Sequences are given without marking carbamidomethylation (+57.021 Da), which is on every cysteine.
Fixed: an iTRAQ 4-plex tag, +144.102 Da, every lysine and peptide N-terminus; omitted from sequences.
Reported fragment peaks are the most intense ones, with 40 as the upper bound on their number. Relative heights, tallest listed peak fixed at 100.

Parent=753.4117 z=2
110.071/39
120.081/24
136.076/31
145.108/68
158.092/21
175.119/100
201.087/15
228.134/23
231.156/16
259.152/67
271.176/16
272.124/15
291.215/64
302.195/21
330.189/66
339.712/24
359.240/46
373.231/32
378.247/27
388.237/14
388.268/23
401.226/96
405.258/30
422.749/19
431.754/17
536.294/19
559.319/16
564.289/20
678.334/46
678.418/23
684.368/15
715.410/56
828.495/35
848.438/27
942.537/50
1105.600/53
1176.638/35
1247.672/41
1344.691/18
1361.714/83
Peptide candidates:
* NAAYNLGVAEAIR: 99%
Modifications: only the fixed ones | Molecular formula: C63[13C]3H108N19[15N]O20 | Calculated mass: 1504.8120 Da | Mass error: -2.1 ppm | Share of listed intensity explained: 71% | Cleavages seen: 10 of 12 | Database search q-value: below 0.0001 | From protein: Coiled-coil domain-containing protein 81 (Ccdc81, Q9D5W4) | Location: 386-398 | Protein's organism: Mus musculus | Residues whose order the peaks leave open: A9-E10, A11-I12
Peak annotations: 136.076 imm. Y; 145.108 cleaved tag; 158.092 y1-NH3; 175.119 y1; 201.087 internal-AE; 228.134 internal-NL; 231.156 a1; 259.152 b1; 271.176 y2-NH3; 272.124 internal-AEA; 302.195 a2; 330.189 b2; 359.240 y3; 373.231 a3; 401.226 b3; 536.294 a4; 559.319 y5; 564.289 b4; 678.334 b5; 715.410 y7; 828.495 y8; 848.438 b7; 942.537 y9; 1105.600 y10; 1176.638 y11; 1247.672 y12

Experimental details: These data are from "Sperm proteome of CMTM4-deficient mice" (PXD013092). Species of origin: Mus musculus. Conditions of this sample: material: sperm; itraq mix: Cmtm4 knockout and wild type. Digestion was done with trypsin. For these measurements the instrument was Q Exactive.